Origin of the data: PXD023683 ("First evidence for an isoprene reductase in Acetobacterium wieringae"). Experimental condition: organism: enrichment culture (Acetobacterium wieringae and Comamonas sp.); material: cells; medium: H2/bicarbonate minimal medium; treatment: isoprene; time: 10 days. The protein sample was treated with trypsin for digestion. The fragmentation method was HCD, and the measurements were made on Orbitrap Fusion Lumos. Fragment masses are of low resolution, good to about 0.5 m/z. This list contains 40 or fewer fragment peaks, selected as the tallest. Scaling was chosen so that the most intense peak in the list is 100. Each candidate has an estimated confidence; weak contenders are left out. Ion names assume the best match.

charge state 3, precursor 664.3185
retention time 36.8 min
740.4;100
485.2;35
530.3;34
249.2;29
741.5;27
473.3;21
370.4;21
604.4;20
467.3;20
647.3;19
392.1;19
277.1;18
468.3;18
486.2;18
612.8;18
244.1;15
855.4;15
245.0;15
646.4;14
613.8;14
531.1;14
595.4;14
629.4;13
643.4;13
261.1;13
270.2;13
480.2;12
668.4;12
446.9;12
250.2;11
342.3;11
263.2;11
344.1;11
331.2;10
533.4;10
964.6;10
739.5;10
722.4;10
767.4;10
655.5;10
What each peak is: 261.1 [y2], 473.3 [y4], 530.3 [y5], 643.4 [y6], 740.4 [y7], 855.4 [y8], 612.8 [y12^2], 277.1 [b2], 668.4 [b5], 767.4 [b6], 244.1 [y2-NH3], 249.2 [a2], 722.4 [y7-H2O or b13-H2O^2], 531.1 [y5+i], 741.5 [y7+i]
Rank 1: YLFDEVPGNTDPLGPDNK
ID confidence: very strong, 99%
Mods: none; Mass error: +0.8 ppm; Cleavages seen: 9 of 17; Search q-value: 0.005